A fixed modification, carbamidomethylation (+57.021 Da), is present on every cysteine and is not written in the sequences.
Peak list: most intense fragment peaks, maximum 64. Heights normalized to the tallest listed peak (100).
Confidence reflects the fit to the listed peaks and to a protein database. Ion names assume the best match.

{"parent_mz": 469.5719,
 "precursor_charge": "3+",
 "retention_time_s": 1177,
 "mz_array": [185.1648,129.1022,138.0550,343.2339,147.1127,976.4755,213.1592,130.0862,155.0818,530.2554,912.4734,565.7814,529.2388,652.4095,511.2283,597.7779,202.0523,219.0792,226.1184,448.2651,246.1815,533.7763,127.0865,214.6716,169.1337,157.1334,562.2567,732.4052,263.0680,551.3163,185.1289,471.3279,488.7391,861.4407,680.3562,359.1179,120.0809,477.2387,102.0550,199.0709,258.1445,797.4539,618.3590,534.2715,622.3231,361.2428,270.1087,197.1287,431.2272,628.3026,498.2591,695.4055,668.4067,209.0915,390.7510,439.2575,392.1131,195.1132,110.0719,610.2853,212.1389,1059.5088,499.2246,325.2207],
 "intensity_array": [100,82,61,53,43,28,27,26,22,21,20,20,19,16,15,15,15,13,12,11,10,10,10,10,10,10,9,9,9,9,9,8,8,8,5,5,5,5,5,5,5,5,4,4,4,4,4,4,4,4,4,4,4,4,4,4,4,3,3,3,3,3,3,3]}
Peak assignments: 147.11 [y(1)+ +K] | 246.18 [y(2)+ +V] | 343.23 [y(3)+ +P] | 471.33 [y(4)+ +K] | 618.36 [y(5)+ +M(ox)] | 732.41 [y(6)+ +N] | 861.44 [y(7)+ +E] | 976.48 [y(8)+ +D] | 488.74 [y(8)++] | 562.26 [y(9)++ +M(ox)] | 597.78 [y(10)++ +A] | 213.16 [b(2)+ +VL] | 431.23 [b(4)+ +AM(ox)] | 129.10 [y(1)-H2O+] | 130.09 [y(1)-NH3+] | 325.22 [y(3)-H2O+] | 668.41 [y(6)-CH4SO+] | 797.45 [y(7)-CH4SO+] | 912.47 [y(8)-CH4SO+] | 1059.51 [y(9)-CH4SO+] | 530.26 [y(9)-CH4SO++] | 565.78 [y(10)-CH4SO++] | 185.16 [a(2)+] | 157.13 [int(LA-CO)] | 169.13 [int(PV-CO)] | 185.13 [int(LA)] | 197.13 [int(PV)] | 219.08 [int(AM(ox))] | 263.07 [int(M(ox)D)] | 359.12 [int(DEN)] | 392.11 [int(M(ox)DE)] | 102.06 [immonium E]
Call: VLAM(ox)DENM(ox)KPVK [confident]
Mods: oxidation on M4 and oxidation on M8 | Elemental formula: C59H103N15O20S2 | Calculated mass: 1405.6945 Da | Precursor mass error: -0.5 ppm | Explained intensity: 67% | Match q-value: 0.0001 | Species: Dreissena polymorpha | Measured neutral mass: 1405.694 Da | Residues whose order the peaks leave open: V1-L2

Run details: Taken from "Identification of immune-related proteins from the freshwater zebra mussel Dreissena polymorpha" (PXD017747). This one is from Dreissena polymorpha. Proteolysis was carried out with trypsin. Mass spectrometer used: Q Exactive HF.